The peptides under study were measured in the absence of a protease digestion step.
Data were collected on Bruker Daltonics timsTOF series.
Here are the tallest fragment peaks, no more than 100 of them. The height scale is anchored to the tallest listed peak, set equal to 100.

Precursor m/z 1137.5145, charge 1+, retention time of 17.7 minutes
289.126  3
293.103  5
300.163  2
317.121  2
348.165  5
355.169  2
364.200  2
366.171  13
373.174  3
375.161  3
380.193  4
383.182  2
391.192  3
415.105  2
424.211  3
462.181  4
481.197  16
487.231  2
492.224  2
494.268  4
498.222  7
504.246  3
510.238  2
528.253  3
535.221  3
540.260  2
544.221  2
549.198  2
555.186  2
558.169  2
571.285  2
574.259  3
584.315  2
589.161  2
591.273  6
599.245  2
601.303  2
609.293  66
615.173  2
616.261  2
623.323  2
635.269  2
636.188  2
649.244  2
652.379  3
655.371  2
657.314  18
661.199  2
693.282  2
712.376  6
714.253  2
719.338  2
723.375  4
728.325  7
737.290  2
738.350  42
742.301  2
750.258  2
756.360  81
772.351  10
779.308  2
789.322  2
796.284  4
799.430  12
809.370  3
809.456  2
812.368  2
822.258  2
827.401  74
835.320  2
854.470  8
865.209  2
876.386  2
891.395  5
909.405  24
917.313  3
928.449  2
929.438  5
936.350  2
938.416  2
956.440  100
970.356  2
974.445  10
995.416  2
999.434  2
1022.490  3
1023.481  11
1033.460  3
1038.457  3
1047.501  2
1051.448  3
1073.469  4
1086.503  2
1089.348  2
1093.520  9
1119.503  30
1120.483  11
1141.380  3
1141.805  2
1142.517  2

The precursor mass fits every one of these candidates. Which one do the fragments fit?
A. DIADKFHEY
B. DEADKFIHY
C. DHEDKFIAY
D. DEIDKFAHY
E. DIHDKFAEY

The answer is E. The b and y ion matches total 5 for A, 2 for B, 3 for C, 3 for D and 10 for E.

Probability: 99%
Fragment ions:
- 657.31: y5+
- 772.35: y6+
- 909.41: y7+
- 1022.49: y8+
- 366.17: b3+
- 481.20: b4+
- 609.29: b5+
- 756.36: b6+
- 827.40: b7+
- 956.44: b8+
- 891.40: y7-H2O+
- 591.27: b5-H2O+
- 738.35: b6-H2O+
- 809.37: b7-H2O+
- 938.42: b8-H2O+
- 928.45: a8+
- 1119.50: precursor-H2O+
- 1120.48: precursor-NH3+
- 391.19: internal DKF
- 494.27: internal IHDK
- 528.25: internal HDKF